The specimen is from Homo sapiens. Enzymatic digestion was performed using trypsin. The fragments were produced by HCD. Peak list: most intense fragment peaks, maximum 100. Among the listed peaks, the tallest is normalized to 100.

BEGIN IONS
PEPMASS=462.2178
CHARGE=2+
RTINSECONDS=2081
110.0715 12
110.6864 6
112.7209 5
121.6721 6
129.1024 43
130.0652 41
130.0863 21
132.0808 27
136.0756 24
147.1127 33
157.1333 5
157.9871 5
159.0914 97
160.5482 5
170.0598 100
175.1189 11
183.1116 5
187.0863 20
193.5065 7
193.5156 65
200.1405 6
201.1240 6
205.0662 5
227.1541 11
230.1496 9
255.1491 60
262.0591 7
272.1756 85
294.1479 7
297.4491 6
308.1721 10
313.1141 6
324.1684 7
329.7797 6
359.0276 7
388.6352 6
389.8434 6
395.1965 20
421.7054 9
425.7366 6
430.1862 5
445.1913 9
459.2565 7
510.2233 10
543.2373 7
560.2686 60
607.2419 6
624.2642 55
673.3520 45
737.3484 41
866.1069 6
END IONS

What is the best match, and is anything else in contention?
1. WINDTM(ox)K (confidence 99%)

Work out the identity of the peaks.
147.1127 y1
294.1479 y2
395.1965 y3
510.2233 y4
624.2642 y5
737.3484 y6
129.1024 y1-H2O
130.0863 y1-NH3
230.1496 y2-CH4SO
560.2686 y5-CH4SO
607.2419 y5-NH3
673.3520 y6-CH4SO
272.1756 a2
159.0914 imm. W

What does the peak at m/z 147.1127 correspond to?
The identity of the m/z 147.1127 peak is y1: the last residue (K), charge 1+.

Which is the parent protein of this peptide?
Kallikrein-7 (KLK7, P49862), residues 244 to 250.

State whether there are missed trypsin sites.
None were missed.